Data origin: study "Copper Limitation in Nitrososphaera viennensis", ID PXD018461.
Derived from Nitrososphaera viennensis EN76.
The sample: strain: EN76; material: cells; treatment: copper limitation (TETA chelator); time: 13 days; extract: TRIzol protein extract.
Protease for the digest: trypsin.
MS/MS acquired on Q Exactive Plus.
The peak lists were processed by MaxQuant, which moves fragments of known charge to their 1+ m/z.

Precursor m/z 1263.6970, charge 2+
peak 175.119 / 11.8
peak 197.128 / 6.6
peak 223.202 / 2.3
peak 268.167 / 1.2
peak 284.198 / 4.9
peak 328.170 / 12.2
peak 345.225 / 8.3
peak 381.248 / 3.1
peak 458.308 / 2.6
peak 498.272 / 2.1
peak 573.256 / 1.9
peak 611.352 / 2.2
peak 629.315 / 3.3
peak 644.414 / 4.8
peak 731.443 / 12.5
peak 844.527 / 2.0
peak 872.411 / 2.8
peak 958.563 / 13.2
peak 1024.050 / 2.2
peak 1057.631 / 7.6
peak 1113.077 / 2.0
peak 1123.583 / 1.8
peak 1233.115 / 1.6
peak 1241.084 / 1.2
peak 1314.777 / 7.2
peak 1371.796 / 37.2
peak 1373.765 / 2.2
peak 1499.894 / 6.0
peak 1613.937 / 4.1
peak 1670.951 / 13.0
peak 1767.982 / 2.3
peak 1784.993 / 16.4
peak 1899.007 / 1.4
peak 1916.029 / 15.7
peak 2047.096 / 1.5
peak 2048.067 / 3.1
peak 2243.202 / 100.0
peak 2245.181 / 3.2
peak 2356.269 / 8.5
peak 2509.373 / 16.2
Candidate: AVIPVMMNGNKGGSIVNISSVLGIR (almost certain)
Mass error: -1.1 ppm
Matched intensity: 88%
Bond coverage: 19 of 24
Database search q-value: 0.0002
Source protein: 3-oxoacyl-(Acyl-carrier-protein) reductase (fabG, A0A060HK75)
Stretches of unproven order: A1-V2, G13-I15, S20-V21, G23-I24
Labelled peaks: y1 175.119, int PV 197.128, b3 284.198, int PVM 328.170, y3 345.225, b4 381.248, y4 458.308, int PVMMN 573.256, b6 611.352, y6 644.414, y7 731.443, y8 844.527, y9 958.563, y20 2+ 1024.050, y10 1057.631, y22-H2O 2+ 1113.077, y13 1314.777, y14 1371.796, y15 1499.894, y16 1613.937, y17 1670.951, y18-NH3 1767.982, y18 1784.993, y19-NH3 1899.007, y19 1916.029, y20 2047.096, y22 2243.202, y23 2356.269